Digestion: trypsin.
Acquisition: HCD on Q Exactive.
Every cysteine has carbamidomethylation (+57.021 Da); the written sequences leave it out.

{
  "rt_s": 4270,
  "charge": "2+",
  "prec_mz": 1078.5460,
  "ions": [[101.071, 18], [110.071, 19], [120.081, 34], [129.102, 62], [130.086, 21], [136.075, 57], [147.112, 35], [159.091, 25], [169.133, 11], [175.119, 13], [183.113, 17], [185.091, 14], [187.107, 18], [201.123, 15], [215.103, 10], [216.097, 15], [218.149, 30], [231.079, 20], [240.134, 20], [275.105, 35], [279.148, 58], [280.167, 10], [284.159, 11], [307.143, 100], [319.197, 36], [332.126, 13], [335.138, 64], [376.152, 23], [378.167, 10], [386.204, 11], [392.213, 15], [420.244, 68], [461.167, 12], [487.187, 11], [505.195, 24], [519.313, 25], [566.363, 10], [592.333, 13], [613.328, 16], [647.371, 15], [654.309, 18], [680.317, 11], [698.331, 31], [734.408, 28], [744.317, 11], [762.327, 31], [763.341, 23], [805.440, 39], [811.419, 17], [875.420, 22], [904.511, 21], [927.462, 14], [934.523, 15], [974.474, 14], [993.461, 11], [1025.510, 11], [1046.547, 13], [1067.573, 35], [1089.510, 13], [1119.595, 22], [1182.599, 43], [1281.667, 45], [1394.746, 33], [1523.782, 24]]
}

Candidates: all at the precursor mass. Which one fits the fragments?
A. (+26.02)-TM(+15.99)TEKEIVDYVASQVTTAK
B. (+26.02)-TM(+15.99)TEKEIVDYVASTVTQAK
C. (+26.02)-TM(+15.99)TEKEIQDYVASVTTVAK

A

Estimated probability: 85%
Annotation: 101.071 imm(Q) | 129.102 y1-18 | 130.086 y1-17 | 136.075 imm(Y) | 147.112 y1 | 187.107 internal-VD-28 | 201.123 y2-17 | 215.103 internal-VD | 216.097 internal-SQ | 218.149 y2 | 275.105 b2 | 319.197 y3 | 376.152 b3 | 378.167 internal-VDY | 386.204 internal-VASQ | 420.244 y4 | 487.187 b4-18 | 505.195 b4 | 519.313 y5 | 647.371 y6 | 698.331 b6-64 | 734.408 y7 | 744.317 b6-18 | 762.327 b6 | 805.440 y8 | 811.419 b7-64 | 875.420 b7 | 904.511 y9 | 974.474 b8 | 1025.510 b9-64 | 1046.547 precursor-64(2+) | 1067.573 y10 | 1089.510 b9 | 1182.599 y11 | 1281.667 y12 | 1394.746 y13 | 1523.782 y14